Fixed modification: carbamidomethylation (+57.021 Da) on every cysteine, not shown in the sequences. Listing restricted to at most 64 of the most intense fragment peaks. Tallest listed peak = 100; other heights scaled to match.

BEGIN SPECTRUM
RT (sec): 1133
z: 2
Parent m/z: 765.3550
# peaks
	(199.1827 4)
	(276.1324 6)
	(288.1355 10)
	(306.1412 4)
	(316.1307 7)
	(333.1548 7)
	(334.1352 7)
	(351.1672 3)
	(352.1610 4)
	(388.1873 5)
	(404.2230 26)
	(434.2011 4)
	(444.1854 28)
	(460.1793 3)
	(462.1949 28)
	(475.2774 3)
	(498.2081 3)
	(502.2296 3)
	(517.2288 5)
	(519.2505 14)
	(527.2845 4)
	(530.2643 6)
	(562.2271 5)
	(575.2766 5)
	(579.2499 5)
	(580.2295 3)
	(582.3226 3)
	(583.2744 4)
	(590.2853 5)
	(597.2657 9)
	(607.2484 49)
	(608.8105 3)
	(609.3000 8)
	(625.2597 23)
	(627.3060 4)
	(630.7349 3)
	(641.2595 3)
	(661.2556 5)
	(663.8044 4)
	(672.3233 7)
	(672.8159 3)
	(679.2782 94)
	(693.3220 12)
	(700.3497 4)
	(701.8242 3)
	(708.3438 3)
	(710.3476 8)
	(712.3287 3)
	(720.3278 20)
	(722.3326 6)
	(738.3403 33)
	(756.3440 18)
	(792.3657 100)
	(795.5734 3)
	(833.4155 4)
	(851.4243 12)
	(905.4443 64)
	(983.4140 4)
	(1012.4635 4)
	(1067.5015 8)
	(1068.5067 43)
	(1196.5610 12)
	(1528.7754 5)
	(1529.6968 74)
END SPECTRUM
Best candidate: EGFQYLICDTAGR
Probability: 99%
Chemical formula: C66H100N18O22S
Precursor error: -1.7 ppm
Matched intensity: 81%
Backbone bonds with an ion: 8 of 12
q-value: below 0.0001
Protein's organism: Akkermansia muciniphila
Annotated peaks:
* 276.1324 = internal FQ
* 306.1412 = a3
* 316.1307 = b3-H2O
* 333.1548 = internal GFQ
* 334.1352 = b3
* 404.2230 = y4
* 434.2011 = a4
* 444.1854 = b4-H2O
* 462.1949 = b4
* 502.2296 = internal LICD
* 519.2505 = y5
* 597.2657 = a5
* 607.2484 = b5-H2O
* 625.2597 = b5
* 663.8044 = y11-NH3(2+)
* 672.3233 = y11(2+)
* 679.2782 = y6
* 710.3476 = a6
* 720.3278 = b6-H2O
* 738.3403 = b6
* 756.3440 = precursor-H2O(2+)
* 792.3657 = y7
* 833.4155 = b7-H2O
* 851.4243 = b7
* 905.4443 = y8
* 1068.5067 = y9
* 1196.5610 = y10
* 1529.6968 = precursor

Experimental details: Sample organism: Akkermansia muciniphila ATCC BAA-835. Conditions of this sample: strain: ATCC BAA-835; treatment: monoculture; medium: BHI base medium; material: cell pellet; time: 24 h. enzyme=trypsin. Data acquired on timsTOF Pro.